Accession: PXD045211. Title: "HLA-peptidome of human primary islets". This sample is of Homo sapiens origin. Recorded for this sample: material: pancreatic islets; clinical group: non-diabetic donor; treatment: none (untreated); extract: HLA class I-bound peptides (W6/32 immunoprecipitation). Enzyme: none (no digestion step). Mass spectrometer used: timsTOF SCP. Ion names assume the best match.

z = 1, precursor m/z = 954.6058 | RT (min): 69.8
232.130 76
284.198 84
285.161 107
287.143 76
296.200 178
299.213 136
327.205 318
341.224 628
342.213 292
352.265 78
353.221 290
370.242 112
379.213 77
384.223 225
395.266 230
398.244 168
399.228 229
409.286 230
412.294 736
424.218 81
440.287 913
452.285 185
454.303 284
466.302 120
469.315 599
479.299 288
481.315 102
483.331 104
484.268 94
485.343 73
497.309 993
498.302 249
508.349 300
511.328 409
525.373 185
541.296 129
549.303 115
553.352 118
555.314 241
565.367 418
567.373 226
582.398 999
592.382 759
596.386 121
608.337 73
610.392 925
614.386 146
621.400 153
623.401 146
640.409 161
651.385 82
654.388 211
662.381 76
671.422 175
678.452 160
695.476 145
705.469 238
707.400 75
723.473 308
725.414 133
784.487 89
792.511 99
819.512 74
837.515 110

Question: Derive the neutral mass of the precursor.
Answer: The neutral mass is 953.599 Da, from (m/z − 1.00728) × 1.

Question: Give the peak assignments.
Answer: 232.130 y2, 284.198 b3, 327.205 y3-H2O, 341.224 b4, 398.244 int. GLIN, 412.294 a5, 440.287 b5, 469.315 a6, 479.299 b6-H2O, 497.309 b6, 498.302 y5-NH3, 582.398 a7, 592.382 b7-H2O, 610.392 b7, 614.386 y6, 654.388 y7-NH3, 671.422 y7, 695.476 a8, 705.469 b8-H2O, 723.473 b8, 784.487 y8, 819.512 b9-H2O, 837.515 b9

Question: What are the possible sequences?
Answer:
1. GLIGVGLINV, 99%

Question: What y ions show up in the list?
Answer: y2, y6, y7 and y8.

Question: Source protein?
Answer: Protein strawberry notch homolog 1 (SBNO1, A3KN83), residues 1078 to 1087.